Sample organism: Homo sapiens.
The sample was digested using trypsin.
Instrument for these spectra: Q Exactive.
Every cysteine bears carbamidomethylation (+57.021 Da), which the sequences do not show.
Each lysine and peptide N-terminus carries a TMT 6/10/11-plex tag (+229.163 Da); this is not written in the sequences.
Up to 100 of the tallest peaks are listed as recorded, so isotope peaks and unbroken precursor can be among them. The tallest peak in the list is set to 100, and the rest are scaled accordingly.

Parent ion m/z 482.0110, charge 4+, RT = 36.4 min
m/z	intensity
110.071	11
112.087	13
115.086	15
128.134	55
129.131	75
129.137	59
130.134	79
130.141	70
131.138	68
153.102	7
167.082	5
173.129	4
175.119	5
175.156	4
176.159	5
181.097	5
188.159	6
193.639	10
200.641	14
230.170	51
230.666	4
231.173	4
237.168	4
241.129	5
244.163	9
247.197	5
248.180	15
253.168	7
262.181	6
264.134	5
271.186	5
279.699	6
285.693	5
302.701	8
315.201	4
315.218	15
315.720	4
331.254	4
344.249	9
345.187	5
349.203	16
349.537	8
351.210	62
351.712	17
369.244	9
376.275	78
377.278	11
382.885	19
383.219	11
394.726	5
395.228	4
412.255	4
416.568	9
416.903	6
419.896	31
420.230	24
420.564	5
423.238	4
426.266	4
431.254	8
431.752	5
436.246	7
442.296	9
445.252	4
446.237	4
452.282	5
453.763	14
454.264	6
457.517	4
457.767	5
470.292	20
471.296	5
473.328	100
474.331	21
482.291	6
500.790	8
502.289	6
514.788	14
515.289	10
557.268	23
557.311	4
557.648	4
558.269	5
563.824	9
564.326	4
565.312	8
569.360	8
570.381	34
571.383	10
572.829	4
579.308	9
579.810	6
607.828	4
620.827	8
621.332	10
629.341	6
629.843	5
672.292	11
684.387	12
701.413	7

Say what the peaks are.
112.087 -> imm R-17, 128.134 -> tag reporter, 129.131 -> tag reporter, 129.137 -> tag reporter, 130.134 -> tag reporter, 130.141 -> tag reporter, 131.138 -> tag reporter, 230.170 -> intact tag, 231.173 -> intact tag 13C, 237.168 -> y2^2, 315.218 -> y3^2, 315.720 -> y3^2 13C, 376.275 -> y1, 377.278 -> y1 13C, 457.517 -> prec-98^4, 457.767 -> prec-98^4 13C, 473.328 -> y2, 474.331 -> y2 13C, 684.387 -> y7^2

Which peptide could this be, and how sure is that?
FT[+79.9663]KVDS[+79.9663]RPK, 90%

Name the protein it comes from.
Folliculin (FLCN, Q8NFG4), residues 521 to 529.

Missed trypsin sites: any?
1 left uncut: after K3.